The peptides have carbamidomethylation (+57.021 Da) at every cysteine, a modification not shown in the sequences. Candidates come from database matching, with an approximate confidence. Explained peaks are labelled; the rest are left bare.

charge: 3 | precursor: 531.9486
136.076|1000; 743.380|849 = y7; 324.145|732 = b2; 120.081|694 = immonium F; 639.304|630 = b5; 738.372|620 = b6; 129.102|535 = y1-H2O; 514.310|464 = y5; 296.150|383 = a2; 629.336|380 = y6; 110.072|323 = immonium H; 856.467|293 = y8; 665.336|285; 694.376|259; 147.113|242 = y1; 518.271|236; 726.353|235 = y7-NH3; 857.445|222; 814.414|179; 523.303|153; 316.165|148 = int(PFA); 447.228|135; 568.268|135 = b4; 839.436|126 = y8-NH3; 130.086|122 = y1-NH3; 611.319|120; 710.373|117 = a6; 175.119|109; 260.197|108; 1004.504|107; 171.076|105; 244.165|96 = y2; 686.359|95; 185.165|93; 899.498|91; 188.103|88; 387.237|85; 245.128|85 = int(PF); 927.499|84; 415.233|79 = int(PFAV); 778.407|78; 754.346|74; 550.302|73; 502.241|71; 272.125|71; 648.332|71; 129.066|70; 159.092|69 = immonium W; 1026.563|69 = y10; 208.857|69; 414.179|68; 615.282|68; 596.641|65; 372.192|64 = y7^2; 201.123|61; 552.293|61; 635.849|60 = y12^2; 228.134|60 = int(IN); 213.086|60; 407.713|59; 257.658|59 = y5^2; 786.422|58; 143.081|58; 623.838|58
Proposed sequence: HWPFAVINDGGRPK, 99%
Formula: C74H108N22O18
Share of listed intensity explained: 62%
Backbone bonds with an ion: 9 of 13
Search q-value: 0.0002
Stretches of unproven order: H1-W2, P3-F4, G10-R12

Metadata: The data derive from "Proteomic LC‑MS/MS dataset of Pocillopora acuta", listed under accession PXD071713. Biological source: Pocillopora acuta. Conditions of this sample: material: whole larvae (pool of 10); time: planula larva. The digest was prepared with trypsin. Fragmentation: HCD; instrument: Q Exactive HF.